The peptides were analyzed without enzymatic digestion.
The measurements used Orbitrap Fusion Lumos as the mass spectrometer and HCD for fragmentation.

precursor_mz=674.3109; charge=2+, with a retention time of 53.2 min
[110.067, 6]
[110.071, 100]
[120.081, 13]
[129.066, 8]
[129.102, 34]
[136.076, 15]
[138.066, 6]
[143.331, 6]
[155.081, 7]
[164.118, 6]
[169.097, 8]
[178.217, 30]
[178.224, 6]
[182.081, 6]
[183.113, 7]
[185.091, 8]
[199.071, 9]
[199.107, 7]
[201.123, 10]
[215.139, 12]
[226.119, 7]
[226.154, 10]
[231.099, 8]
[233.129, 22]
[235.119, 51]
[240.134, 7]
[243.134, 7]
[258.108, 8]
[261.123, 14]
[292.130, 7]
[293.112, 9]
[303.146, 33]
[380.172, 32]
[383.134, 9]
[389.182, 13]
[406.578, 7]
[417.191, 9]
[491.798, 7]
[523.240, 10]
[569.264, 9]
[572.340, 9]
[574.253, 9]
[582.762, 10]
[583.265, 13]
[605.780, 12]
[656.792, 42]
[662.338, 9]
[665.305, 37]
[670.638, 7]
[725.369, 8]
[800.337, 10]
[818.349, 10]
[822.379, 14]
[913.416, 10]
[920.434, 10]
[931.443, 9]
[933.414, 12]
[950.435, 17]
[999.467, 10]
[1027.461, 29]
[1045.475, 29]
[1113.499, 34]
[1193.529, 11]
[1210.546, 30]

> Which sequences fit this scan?
HPYQYELNHF
Posterior probability: 0.99
Alternatives: none found

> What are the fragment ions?
110.071 H immonium; 235.119 b(2); 665.305 parent-H2O 2+; 1113.499 y(8); 303.146 y(2); 380.172 b(3)-H2O; 1210.546 y(9); 1027.461 b(8)-H2O; 1045.475 b(8); 233.129 internal PY-CO; 950.435 y(7); 136.076 Y immonium; 261.123 internal PY; 822.379 y(6); 120.081 F immonium; 389.182 internal PYQ; 583.265 b(9)-H2O 2+ isotope; 605.780 y(9) 2+; 933.414 y(7)-NH3; 215.139 internal EL-CO; 1193.529 y(9)-NH3; 800.337 b(6)-H2O; 582.762 b(9)-H2O 2+; 818.349 b(6); 913.416 b(7)-H2O; 523.240 b(8) 2+; 293.112 internal YE; 417.191 y(3); 243.134 internal EL; 292.130 internal YQ

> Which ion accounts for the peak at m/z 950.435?
Peak m/z 950.435 -> y(7): the last 7 residues (QYELNHF), charge 1+.

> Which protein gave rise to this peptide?
Exosome complex component 10 (EXOSC10, Q01780), residues 256 to 265.

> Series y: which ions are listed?
y2, y3, y6, y7, y8 and y9.

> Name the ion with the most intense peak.
The ion observed at m/z 110.071 is H immonium. It represents the immonium ion of histidine.